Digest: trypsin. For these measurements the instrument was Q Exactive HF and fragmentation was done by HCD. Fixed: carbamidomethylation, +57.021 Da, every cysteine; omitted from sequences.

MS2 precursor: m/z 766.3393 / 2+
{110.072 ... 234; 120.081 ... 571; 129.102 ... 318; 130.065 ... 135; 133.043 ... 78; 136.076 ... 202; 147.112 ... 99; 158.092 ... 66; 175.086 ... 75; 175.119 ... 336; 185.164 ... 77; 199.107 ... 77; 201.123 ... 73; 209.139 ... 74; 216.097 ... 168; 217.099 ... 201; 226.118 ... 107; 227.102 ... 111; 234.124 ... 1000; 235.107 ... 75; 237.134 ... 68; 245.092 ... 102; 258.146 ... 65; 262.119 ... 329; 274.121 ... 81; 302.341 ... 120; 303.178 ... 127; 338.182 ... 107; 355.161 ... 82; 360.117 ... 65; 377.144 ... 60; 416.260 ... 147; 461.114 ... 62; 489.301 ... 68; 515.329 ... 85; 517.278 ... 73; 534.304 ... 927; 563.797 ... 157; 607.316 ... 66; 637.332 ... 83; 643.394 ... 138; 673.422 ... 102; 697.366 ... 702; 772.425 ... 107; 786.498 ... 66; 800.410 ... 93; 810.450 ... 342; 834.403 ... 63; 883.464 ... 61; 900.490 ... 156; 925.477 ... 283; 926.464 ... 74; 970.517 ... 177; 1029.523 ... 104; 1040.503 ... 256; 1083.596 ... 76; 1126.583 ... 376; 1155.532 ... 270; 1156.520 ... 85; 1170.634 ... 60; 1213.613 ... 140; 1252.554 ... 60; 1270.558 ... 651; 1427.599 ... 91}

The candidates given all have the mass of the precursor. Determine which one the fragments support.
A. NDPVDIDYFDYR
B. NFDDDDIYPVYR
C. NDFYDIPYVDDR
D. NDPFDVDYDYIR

Answer: B

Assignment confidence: confident, 99%
Fragment matches: imm. F at 120.081, imm. Y at 136.076, y1-NH3 at 158.092, y1 at 175.119, a2 at 234.124, b2-NH3 at 245.092, b2 at 262.119, y2 at 338.182, b3-NH3 at 360.117, b3 at 377.144, internal DDDD at 461.114, y4-NH3 at 517.278, y4 at 534.304, y5 at 697.366, y6 at 810.450, y7 at 925.477, y8 at 1040.503, y9 at 1155.532, y10-H2O at 1252.554, y10 at 1270.558